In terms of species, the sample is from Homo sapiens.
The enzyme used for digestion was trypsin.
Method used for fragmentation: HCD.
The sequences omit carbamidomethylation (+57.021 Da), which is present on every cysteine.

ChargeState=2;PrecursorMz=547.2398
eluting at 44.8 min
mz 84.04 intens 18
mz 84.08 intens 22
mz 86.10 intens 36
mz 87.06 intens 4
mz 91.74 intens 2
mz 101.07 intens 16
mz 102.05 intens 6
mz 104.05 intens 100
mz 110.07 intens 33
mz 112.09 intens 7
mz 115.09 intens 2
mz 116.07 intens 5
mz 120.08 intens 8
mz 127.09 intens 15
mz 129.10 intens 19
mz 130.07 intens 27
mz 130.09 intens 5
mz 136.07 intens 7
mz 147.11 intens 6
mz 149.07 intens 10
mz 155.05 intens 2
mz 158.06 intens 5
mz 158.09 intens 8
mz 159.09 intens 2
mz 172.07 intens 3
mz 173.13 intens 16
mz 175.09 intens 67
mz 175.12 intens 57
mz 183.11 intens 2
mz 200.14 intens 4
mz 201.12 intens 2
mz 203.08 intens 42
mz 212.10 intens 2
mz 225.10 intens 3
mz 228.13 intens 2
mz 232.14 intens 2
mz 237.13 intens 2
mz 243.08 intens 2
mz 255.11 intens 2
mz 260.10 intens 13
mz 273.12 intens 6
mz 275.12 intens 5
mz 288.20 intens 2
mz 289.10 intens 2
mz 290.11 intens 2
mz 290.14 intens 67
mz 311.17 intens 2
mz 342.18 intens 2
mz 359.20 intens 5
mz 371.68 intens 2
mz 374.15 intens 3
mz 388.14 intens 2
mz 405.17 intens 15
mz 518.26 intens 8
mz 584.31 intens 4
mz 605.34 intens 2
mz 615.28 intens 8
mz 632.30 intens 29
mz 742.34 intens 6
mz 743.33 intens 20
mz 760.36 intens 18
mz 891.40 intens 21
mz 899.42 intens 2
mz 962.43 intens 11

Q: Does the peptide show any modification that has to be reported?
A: Yes, as follows: deamidation on N7.

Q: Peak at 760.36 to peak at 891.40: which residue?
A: It works out to 131.04, which fits methionine (M) (residue mass 131.04).

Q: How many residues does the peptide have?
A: It has 9 residues.

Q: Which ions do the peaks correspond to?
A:
m/z 84.04: immonium Q-NH3
m/z 86.10: immonium L/I
m/z 87.06: immonium N
m/z 101.07: immonium Q
m/z 104.05: immonium M
m/z 112.09: immonium R-NH3
m/z 158.09: y1-NH3
m/z 175.09: a2
m/z 175.12: y1
m/z 200.14: int(NL-CO)
m/z 203.08: b2
m/z 228.13: int(NL)
m/z 260.10: int(MQ)
m/z 273.12: y2-NH3
m/z 290.14: y2
m/z 371.68: y6-H2O++
m/z 374.15: int(MQN)
m/z 388.14: y3-NH3
m/z 405.17: y3
m/z 518.26: y4
m/z 615.28: y5-NH3
m/z 632.30: y5
m/z 742.34: y6-H2O
m/z 743.33: y6-NH3
m/z 760.36: y6
m/z 891.40: y7
m/z 962.43: y8

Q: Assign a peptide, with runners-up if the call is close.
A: MAMQNLN[Deamidated]DR, probability 99%

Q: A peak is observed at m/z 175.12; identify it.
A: The signal at m/z 175.12 corresponds to y1, namely the last residue (R), charge 1+.

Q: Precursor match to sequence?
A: The deviation from the calculated m/z of 547.2419 is -3.8 ppm.

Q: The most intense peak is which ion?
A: The peak at m/z 104.05 is immonium M: the immonium ion of methionine.